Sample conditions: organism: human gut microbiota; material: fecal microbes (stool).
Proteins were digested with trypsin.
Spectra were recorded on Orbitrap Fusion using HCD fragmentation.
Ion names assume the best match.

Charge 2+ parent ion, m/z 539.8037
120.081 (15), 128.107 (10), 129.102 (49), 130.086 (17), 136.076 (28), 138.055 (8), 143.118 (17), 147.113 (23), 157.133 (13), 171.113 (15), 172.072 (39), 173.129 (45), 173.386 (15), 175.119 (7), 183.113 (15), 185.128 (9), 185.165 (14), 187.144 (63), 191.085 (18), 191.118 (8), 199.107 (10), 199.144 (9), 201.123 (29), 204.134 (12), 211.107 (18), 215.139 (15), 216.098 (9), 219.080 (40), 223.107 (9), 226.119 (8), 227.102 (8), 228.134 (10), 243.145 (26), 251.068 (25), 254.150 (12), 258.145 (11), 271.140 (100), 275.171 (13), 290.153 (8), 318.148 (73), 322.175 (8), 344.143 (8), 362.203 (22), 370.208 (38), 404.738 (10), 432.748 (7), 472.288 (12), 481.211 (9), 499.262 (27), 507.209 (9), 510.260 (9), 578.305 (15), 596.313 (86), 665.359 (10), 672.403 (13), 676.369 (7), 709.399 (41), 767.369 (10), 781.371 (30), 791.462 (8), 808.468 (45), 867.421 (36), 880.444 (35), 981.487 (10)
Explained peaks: 147.113: y(1), 204.134: y(2), 362.203: y(4), 499.262: y(5), 596.313: y(6), 709.399: y(7), 808.468: y(8), 404.738: y(8)(2+), 172.072: b(2), 271.140: b(3), 370.208: b(4), 129.102: y(1)-18, 130.086: y(1)-17, 578.305: y(6)-18, 243.145: a(3), 216.098: internal-GTG
Proposed peptides:
- [+43.0058]-GAVVLPHGTGK	85%
- something unlisted	15%
Chemical formula: C47H79N15O14
Monoisotopic mass: 1077.5931 Da
Matched intensity: 41%
Cleavages seen: 8 of 10
Neutral mass: 1077.593 Da